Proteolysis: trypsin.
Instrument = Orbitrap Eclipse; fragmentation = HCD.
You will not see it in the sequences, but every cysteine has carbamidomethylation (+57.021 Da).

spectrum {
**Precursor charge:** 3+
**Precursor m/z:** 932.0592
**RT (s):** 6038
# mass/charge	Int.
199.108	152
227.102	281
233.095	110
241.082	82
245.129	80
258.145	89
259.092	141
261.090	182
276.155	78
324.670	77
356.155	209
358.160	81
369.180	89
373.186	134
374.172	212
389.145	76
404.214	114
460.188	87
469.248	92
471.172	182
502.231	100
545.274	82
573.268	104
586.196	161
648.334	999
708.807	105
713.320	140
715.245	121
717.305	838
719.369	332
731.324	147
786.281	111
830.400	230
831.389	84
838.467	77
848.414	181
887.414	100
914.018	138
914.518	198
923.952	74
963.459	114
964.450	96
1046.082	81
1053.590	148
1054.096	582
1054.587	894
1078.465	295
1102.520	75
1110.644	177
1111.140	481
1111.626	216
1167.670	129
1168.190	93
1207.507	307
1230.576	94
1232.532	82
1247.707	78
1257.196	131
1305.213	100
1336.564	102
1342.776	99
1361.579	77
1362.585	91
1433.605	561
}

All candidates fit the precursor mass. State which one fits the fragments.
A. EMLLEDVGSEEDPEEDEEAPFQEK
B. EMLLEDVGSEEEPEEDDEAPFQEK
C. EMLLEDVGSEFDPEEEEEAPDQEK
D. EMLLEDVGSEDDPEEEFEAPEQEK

Answer: B

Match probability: 0.99
Assignments:
  276.155 y2
  404.214 y3
  648.334 y5
  324.670 y5++
  719.369 y6
  848.414 y7
  1078.465 y9
  1207.507 y10
  1336.564 y11
  1433.605 y12
  717.305 y12++
  261.090 b2
  374.172 b3
  731.324 b6
  830.400 b7
  887.414 b8
  1232.532 b11
  1361.579 b12
  258.145 y2-H2O
  831.389 y7-NH3
  469.248 b4-H2O
  713.320 b6-H2O
  233.095 a2
  199.108 internal-EP-CO
  227.102 internal-EP
  241.082 internal-EE-H2O
  245.129 internal-PF
  259.092 internal-EE
  358.160 internal-LED
  373.186 internal-PFQ
  471.172 internal-PEED
  502.231 internal-PFQE
  586.196 internal-PEEDD
  1362.585 b12 isotope